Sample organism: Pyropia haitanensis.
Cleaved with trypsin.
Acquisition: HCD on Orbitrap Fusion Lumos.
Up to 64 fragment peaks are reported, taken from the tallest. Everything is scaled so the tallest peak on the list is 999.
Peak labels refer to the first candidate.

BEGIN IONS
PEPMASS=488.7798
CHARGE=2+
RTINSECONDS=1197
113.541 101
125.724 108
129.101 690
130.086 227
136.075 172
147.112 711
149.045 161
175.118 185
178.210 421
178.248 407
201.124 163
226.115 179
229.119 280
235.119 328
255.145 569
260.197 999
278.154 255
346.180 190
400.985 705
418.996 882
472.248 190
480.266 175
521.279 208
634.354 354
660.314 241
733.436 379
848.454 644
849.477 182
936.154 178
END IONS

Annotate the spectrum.
y1 (147.112); y2 (278.154); y5 (521.279); y6 (634.354); y7 (733.436); y8 (848.454); y1-H2O (129.101); y1-NH3 (130.086); b2-H2O (226.115); parent-NH3++ (480.266)

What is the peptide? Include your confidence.
KDVLGSVMK
ID confidence: confident, 99%
Next best: none close

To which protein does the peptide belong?
Uncharacterized protein (I4F81_002278, A0ACC3BNW6, Pyropia yezoensis), residues 61 to 69.

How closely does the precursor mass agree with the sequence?
The m/z should be 488.7784 in theory, so the error is +2.8 ppm.

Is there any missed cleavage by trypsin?
Number missed: 1, directly after K1.

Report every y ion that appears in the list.
y1, y2, y5, y6, y7 and y8.